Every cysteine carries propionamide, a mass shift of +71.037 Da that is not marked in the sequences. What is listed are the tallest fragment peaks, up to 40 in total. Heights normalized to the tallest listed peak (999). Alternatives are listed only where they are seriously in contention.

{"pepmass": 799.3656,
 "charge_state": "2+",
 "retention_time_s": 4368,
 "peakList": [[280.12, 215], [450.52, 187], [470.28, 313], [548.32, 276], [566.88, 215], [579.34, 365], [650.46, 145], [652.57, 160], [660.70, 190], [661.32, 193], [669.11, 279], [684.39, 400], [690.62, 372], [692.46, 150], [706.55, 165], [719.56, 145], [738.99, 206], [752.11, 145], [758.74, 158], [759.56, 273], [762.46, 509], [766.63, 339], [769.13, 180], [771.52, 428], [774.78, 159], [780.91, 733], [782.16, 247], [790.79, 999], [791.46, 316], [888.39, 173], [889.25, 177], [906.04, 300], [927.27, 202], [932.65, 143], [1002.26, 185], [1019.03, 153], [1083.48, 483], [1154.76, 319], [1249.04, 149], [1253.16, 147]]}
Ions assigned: 579.34 [y5]; 692.46 [y6 +L]; 791.46 [y7 +V]; 1083.48 [y9 +YE]; 1154.76 [y10 +A]; 661.32 [b6-NH3]; 888.39 [b8-H2O]; 889.25 [b8-NH3]; 650.46 [a6]; 790.79 [precursor-H2O++]
Interpretation: EANEAYEVLSDETK
Est. probability: 0.90
Elemental formula: C67H104N16O29 | Precursor error: +0.7 ppm | Share of listed intensity explained: 30% | Bonds covered: 5 of 13 | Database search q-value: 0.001 | Protein match: Chaperone protein DnaJ (dnaJ, A0A4P9CCK5) | Residues: 50-63 | Protein's organism: Eubacterium maltosivorans | Order taken from the database: E1-E4, Y6-E7, S10-K14

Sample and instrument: The sample analysed here came from Eubacterium maltosivorans. Eubacterium maltosivorans, a human intestinal acetogen, was grown on lactate plus acetate, on H2/CO2, or on glucose to find proteins involved in lactate use and in the Wood-Ljungdahl pathway. Cell proteomes from each growth condition (three biological replicates each) were compared. Conditions of this sample: material: cells; time: late exponential phase. The sample was digested using trypsin. Note that the data were acquired on LTQ Orbitrap with CID fragmentation. Fragment m/z values are accurate only to about 0.5.